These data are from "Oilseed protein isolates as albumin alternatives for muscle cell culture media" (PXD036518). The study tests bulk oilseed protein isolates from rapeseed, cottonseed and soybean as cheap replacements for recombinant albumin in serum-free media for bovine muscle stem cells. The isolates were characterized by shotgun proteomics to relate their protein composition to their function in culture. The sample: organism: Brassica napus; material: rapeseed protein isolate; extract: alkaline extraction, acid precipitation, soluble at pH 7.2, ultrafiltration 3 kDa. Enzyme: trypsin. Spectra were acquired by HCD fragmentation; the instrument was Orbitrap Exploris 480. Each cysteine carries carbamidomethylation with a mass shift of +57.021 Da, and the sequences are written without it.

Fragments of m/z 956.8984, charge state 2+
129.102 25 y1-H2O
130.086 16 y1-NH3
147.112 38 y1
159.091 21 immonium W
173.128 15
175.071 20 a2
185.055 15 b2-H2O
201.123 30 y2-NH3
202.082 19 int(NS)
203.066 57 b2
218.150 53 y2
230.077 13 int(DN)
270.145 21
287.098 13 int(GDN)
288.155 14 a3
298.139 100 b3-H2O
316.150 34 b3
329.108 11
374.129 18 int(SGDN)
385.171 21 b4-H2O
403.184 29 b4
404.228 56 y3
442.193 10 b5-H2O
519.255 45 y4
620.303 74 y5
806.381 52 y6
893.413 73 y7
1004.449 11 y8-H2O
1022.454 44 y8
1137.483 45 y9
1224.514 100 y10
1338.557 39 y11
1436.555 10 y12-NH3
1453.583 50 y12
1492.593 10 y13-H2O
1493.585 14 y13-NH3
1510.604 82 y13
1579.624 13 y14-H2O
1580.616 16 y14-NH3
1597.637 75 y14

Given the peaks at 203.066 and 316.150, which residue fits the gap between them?
Spacing 113.084 -> leucine or isoleucine (L/I), residue mass 113.084.

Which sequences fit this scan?
DSLSGDNSDESWTDWAK
How sure: 99%

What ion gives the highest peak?
At m/z 1224.514 the ion is y10, which denotes the last 10 residues (SDESWTDWAK), charge 1+.

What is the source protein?
(rape) hypothetical protein (BnaAnng35040D, A0A078JTB5, Brassica napus), residues 140 to 156 (other genes whose proteins hold it: 1).